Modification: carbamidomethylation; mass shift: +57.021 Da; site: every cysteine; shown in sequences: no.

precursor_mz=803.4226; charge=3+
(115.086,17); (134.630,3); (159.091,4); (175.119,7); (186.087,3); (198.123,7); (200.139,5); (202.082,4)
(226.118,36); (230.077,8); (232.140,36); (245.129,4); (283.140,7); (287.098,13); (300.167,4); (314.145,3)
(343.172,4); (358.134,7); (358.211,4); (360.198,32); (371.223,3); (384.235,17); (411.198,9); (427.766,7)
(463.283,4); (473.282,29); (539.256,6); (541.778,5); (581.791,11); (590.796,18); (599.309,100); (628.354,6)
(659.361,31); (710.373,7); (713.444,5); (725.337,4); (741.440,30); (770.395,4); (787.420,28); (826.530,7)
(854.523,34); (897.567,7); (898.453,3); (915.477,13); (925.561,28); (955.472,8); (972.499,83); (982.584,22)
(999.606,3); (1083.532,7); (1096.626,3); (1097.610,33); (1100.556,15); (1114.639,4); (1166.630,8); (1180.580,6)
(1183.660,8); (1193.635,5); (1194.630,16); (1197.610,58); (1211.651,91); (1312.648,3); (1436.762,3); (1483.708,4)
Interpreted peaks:
mz,ion
175.119,y(1)
232.140,y(2)
360.198,y(3)
473.282,y(4)
659.361,y(5)
787.420,y(6)
915.477,y(7)
972.499,y(8)
1100.556,y(9)
1197.610,y(10)
599.309,y(10)++
1483.708,y(13)
384.235,b(3)
628.354,b(5)
741.440,b(6)
371.223,b(6)++
854.523,b(7)
427.766,b(7)++
925.561,b(8)
463.283,b(8)++
982.584,b(9)
1097.610,b(10)
1211.651,b(11)
1436.762,b(13)
343.172,y(3)-NH3
770.395,y(6)-NH3
898.453,y(7)-NH3
955.472,y(8)-NH3
1083.532,y(9)-NH3
1180.580,y(10)-NH3
590.796,y(10)-NH3++
1193.635,b(11)-H2O
1194.630,b(11)-NH3
710.373,b(13)-NH3++
200.139,a(2)
713.444,a(6)
826.530,a(7)
897.567,a(8)
1183.660,a(11)
186.087,QG internal
198.123,PQ-CO internal
202.082,N(deam)N-CO internal
226.118,PQ internal
230.077,N(deam)N internal
245.129,PF internal
283.140,PQG internal
287.098,GN(deam)N internal
314.145,QGQ internal
358.134,AGN(deam)N internal
358.211,PFL internal
411.198,PQGQ internal
539.256,PQGQQ internal
725.337,PQGQQW internal
159.091,immonium W
Interpretation: NLRPFLLAGN(deam)NPQGQQWLQGR 35% / NLRPFLLAGNN(deam)PQGQQWLQGR 30% / NLRPFLIAGNN(deam)PQGQQWLQGR 30%

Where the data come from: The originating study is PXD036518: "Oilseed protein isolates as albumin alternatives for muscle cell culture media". Sample conditions: organism: Brassica napus; material: rapeseed protein isolate; extract: alkaline extraction, acid precipitation, soluble at pH 7.2, ultrafiltration 3 kDa. Proteins were proteolysed with trypsin. Spectra from Orbitrap Exploris 480, fragmentation method HCD.